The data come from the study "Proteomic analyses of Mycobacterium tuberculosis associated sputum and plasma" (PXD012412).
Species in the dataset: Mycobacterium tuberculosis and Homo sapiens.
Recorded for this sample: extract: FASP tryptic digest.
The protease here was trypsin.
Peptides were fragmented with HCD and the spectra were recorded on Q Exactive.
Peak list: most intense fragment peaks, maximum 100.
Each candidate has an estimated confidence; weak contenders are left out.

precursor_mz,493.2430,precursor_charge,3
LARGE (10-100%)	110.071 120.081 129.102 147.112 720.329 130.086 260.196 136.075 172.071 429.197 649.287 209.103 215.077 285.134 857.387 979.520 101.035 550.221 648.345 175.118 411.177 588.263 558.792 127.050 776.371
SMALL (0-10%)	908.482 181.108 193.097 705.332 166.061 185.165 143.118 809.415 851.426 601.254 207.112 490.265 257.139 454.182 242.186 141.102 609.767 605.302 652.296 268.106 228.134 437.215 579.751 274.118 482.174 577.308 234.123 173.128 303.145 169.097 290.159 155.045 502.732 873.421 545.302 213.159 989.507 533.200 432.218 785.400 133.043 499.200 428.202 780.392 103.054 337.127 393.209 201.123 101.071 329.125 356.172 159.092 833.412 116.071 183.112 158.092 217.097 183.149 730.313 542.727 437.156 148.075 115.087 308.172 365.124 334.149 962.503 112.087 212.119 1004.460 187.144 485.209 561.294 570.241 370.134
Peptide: (+43.01)-GNFHAVYRDDLK
Certainty: 0.80
Also possible: something else (0.20)
Observed mass: 1476.707 Da
Assigned peaks: 101.035 b1; 110.071 H immonium; 112.087 R-NH3 immonium; 120.081 F immonium; 129.102 y1-H2O; 130.086 y1-NH3; 136.075 Y immonium; 147.112 y1; 181.108 int(HA-CO); 209.103 int(HA); 215.077 b2; 242.186 y2-H2O; 257.139 int(FH-CO); 260.196 y2; 285.134 int(FH); 308.172 int(HAV); 334.149 a3; 356.172 int(FHA); 482.174 b4-NH3; 490.265 y8^2+; 499.200 b4; 550.221 int(YRDD); 558.792 y9^2+; 570.241 b5; 601.254 b10-NH3^2+; 609.767 b10^2+; 809.415 y6; 908.482 y7; 979.520 y8